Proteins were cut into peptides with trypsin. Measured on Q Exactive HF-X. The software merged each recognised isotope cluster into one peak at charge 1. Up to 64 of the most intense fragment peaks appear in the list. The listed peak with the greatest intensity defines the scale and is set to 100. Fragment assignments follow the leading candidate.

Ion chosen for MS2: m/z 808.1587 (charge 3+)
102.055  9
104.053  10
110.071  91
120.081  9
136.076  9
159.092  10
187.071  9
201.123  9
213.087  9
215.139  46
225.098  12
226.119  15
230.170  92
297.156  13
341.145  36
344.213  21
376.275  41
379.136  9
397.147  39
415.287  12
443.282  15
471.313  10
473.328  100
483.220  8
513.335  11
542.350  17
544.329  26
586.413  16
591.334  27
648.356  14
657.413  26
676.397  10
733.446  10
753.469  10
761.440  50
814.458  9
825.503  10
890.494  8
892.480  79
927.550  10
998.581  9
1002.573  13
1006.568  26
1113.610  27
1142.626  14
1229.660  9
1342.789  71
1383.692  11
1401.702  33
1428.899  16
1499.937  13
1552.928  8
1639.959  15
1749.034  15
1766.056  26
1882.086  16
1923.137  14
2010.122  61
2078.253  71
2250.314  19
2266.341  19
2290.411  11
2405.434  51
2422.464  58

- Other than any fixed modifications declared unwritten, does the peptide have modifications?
  Yes, it carries a TMT 6/10/11-plex tag on the N-terminus and a TMT 6/10/11-plex tag on K9.

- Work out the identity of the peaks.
  1766.056	y14+
344.213	b1+ +[TMT6plex]-N
443.282	b2+ +V
544.329	b3+ +T
657.413	b4+ +L
825.503	b6+ +PA
1428.899	b9+ +VFK[TMT6plex]
1499.937	b10+ +A
2078.253	b15+
2290.411	b17+ +IV
1749.034	y14-NH3+
415.287	a2+
2422.464	p+
120.081	immonium F
230.170	whole tag

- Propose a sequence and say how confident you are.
  [TMT6plex]-NVTLPAVFK[TMT6plex]APIRPDIVN (99%)

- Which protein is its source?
  Large ribosomal subunit protein uL4 (RPL4, P36578), residues 21 to 38.